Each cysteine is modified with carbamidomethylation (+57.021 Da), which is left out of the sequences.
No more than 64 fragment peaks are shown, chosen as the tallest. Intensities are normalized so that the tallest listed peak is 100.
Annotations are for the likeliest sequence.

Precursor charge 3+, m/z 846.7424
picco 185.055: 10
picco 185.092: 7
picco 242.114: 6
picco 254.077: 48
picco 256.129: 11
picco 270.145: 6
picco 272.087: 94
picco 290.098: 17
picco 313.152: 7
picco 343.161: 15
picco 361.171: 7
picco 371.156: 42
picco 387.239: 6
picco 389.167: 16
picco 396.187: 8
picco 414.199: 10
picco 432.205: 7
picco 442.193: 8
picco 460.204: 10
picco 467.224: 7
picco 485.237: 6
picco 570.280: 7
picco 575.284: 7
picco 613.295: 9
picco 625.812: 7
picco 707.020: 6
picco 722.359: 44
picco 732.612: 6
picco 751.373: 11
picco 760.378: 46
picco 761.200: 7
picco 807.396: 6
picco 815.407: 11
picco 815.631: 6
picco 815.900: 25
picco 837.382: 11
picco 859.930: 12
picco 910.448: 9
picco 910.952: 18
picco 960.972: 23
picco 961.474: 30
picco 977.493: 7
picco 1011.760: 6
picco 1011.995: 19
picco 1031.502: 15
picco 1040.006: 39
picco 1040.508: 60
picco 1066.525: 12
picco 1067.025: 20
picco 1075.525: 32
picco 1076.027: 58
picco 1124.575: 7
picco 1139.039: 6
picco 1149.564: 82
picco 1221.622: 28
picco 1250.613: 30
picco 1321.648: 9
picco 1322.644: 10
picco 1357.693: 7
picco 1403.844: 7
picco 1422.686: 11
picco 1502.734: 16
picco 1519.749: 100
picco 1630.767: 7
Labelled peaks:
y7	722.36
y8 +D	837.38
y11 +PSK	1149.56
y11^2	575.28
y12 +T	1250.61
y12^2	625.81
y13 +A	1321.65
y14 +T	1422.69
y15 +P	1519.75
y15^2	760.38
y17^2 +AQ	859.93
y18^2 +T	910.45
y19^2 +T	960.97
y21^2 +GT	1040.01
y22^2 +A	1075.53
b3 +DSS	290.10
b4 +V	389.17
b5 +A	460.20
y15-NH3	1502.73
y15-H2O^2	751.37
y16-NH3	1630.77
y16-H2O^2	815.41
y16-NH3^2	815.90
y21-NH3^2	1031.50
y22-H2O^2	1066.53
b2-H2O	185.06
b3-H2O	272.09
b4-H2O	371.16
b5-H2O	442.19
a4	361.17
internal PS	185.09
internal PTA	270.15
internal PSKDG	485.24
internal PSKDGQ	613.30
y18^2+i	910.95
y19^2+i	961.47
y21^2+i	1040.51
y22-H2O^2+i	1067.03
y22^2+i	1076.03
y13+i	1322.64
Suggested sequence: DSSVAGTTTAQPTATPSKDGQGTFGR
Estimated confidence: 99%
Next best: -
Elemental formula: C104H168N32O42; Calculated mass: 2537.1994 Da; Precursor error: +2.4 ppm; Cleavages seen: 13 of 25; Protein: Nucleoporin NIC96 (NIC96, G0S024); Taxon: Chaetomium thermophilum; Observed mass: 2537.205 Da

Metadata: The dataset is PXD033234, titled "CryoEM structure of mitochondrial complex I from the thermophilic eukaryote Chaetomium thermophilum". Sample from Thermochaetoides thermophila. The sample: material: purified mitochondrial complex I. Proteins were subjected to digestion with trypsin. Peptides were fragmented with HCD and the spectra were recorded on Orbitrap Fusion Lumos.